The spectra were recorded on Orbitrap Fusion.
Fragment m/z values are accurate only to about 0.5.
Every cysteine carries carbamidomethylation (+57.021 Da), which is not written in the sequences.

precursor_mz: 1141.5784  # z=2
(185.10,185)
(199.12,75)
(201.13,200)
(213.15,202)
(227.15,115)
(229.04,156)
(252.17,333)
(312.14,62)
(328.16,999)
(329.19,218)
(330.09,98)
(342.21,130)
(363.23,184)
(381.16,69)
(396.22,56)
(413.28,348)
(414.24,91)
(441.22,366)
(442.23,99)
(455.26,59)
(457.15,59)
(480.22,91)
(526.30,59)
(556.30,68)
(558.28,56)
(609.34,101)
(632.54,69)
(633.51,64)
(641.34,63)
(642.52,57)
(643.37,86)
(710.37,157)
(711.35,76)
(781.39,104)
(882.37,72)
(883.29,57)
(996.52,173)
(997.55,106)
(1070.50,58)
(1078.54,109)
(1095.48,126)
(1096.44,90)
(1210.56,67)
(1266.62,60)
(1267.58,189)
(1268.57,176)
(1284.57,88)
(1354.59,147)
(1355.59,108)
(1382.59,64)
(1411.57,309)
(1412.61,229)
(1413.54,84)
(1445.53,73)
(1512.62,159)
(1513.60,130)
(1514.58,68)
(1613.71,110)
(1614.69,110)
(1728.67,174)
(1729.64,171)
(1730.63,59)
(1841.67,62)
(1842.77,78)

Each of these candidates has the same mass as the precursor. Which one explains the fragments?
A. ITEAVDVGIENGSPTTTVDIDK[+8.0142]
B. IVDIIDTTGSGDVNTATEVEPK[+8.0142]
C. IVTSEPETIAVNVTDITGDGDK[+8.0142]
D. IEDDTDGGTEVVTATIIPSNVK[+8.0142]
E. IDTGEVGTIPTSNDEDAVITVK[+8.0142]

B
Matching b and y ions: 2 for A, 20 for B, 2 for C, 2 for D and 4 for E.

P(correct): 0.99
Ion assignments:
ion	m/z
b3	328.16
b4	441.22
a4	413.28
y2	252.17
y14	1411.57
y14 iso1	1412.61
b2	213.15
y12	1267.58
a2	185.10
y3-H2O	363.23
y17	1728.67
y9	996.52
y17 iso1	1729.64
y15	1512.62
y6	710.37
y13	1354.59
y15 iso1	1513.60
y10	1095.48
y16	1613.71
y16 iso1	1614.69
y10-NH3	1078.54
y13 iso1	1355.59
y7	781.39
y5	609.34
b4 iso1	442.23
y4	480.22
y10 iso1	1096.44
y6 iso1	711.35
y8	882.37
y3	381.16
y11	1210.56
b14-H2O	1382.59
a6	641.34
a5	526.30